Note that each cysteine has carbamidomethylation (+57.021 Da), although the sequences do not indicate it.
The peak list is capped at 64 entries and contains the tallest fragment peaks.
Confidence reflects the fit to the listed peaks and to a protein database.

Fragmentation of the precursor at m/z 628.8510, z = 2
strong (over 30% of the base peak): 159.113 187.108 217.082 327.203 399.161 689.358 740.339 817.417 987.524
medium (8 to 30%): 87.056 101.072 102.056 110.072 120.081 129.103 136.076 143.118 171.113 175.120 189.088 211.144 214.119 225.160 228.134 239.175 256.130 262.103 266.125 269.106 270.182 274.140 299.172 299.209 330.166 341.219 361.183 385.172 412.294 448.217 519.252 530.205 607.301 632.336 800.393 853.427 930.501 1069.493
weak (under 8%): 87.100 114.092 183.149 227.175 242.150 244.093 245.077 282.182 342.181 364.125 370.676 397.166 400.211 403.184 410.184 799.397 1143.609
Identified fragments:
175.12  y1
361.18  y3
448.22  y4
519.25  y5
632.34  y6
689.36  y7
817.42  y8
930.50  y9
987.52  y10
1143.61  y12
171.11  b2
270.18  b3
327.20  b4
800.39  y8-NH3
400.21  y8-H2O++
143.12  a2
299.21  a4
214.12  int. GVG
242.15  int. GLA
299.17  int. GIQ
101.07  Q immonium
102.06  E immonium
Top candidate: LGVGIQGLASGER 0.99
Modifications: none
Chemical formula: C53H93N17O18
Monoisotopic mass: 1255.6884 Da
Precursor mass error: -0.8 ppm
Share of listed intensity explained: 46%
Measured neutral mass: 1255.687 Da

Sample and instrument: Proteolysis: trypsin. The spectra come from Q Exactive HF, and fragmentation was by HCD.